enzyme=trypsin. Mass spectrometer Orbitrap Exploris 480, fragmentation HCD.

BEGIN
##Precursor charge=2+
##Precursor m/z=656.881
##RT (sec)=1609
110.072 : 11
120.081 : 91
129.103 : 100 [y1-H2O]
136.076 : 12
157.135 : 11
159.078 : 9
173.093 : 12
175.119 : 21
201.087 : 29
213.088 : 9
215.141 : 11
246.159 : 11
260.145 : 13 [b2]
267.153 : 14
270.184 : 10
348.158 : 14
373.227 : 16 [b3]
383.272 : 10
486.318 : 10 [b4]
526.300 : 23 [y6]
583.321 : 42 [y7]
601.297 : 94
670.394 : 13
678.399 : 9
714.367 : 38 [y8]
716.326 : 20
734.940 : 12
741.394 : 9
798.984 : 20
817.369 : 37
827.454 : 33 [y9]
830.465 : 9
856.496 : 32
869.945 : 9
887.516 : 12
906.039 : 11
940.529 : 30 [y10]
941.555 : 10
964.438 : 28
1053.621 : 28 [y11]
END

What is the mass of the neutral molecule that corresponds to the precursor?
From (m/z − 1.00728) × 2 we get 1311.747 Da.

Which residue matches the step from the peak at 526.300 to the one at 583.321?
Delta = 57.021; match: glycine (G) (residue mass 57.021).

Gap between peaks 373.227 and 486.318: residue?
Peak-to-peak difference 113.091; matches leucine or isoleucine (L/I), residue mass 113.084.

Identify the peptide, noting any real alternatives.
MKLLIMGPPGAGK
Certainty: confident
Alternatives: -

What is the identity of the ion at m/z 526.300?
m/z 526.300: y6, the last 6 residues (PPGAGK), charge 1+.

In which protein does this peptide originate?
Adenylate kinase (adk, A0A6N7IUR6, Desulfofundulus thermobenzoicus), residues 1 to 13; the same sequence is also encoded elsewhere (other genes: 1).

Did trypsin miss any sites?
Yes, 1; the enzyme did not cut after K2.